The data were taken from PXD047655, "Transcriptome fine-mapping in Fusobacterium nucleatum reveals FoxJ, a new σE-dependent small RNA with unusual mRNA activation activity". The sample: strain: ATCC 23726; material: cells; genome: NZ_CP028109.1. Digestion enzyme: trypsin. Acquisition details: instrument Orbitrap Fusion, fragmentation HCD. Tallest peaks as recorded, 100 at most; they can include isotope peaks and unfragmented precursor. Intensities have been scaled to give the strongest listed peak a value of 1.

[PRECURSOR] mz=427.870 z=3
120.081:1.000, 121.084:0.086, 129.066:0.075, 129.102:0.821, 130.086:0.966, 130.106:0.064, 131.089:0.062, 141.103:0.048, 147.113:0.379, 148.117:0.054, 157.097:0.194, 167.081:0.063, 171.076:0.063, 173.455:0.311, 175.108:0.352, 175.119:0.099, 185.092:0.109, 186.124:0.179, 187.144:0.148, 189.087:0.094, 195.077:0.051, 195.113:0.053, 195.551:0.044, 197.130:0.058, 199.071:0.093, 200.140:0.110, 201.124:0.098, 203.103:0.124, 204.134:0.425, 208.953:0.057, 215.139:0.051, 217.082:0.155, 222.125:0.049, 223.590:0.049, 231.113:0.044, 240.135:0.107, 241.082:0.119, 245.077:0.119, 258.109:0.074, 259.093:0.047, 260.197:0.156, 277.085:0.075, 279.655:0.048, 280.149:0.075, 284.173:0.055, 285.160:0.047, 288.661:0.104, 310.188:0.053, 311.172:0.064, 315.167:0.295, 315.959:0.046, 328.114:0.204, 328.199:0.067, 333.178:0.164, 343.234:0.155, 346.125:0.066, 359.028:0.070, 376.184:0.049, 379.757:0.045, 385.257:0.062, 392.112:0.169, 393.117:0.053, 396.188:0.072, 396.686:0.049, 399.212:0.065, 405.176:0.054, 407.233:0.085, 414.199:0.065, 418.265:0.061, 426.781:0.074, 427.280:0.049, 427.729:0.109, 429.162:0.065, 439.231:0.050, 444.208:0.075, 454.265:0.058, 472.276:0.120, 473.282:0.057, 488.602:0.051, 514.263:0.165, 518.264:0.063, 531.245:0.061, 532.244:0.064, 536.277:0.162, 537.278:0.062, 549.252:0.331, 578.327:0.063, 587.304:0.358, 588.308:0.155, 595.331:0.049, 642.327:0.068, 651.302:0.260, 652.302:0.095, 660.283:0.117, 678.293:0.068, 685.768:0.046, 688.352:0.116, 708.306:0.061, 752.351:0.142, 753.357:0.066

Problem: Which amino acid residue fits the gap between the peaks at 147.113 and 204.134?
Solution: With a residue mass of 57.021, glycine (G) matches the gap of 57.021.

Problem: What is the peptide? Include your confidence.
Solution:
#1 AKQEFESEEGK [99%]

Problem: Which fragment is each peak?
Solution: 120.081 is immonium F; 121.084 is immonium F M+1; 129.102 is y1-H2O; 130.086 is y1-NH3; 130.106 is y1-H2O M+1; 131.089 is y1-NH3 M+1; 147.113 is y1; 148.117 is y1 M+1; 186.124 is y2-H2O; 200.140 is b2; 204.134 is y2; 310.188 is b3-H2O; 311.172 is b3-NH3; 315.167 is y3-H2O; 328.114 is internal ESE-H2O; 328.199 is b3; 333.178 is y3; 346.125 is internal ESE; 405.176 is internal QEF; 439.231 is b4-H2O; 444.208 is y4-H2O; 531.245 is y5-H2O; 549.252 is y5; 660.283 is y6-H2O; 678.293 is y6
Likely interfering peptide: TTDEM[+15.9949]IK [z=2] - 203.103 is b2; 260.197 is y2; 407.233 is y3; 536.277 is y4; 651.302 is y5; 752.351 is y6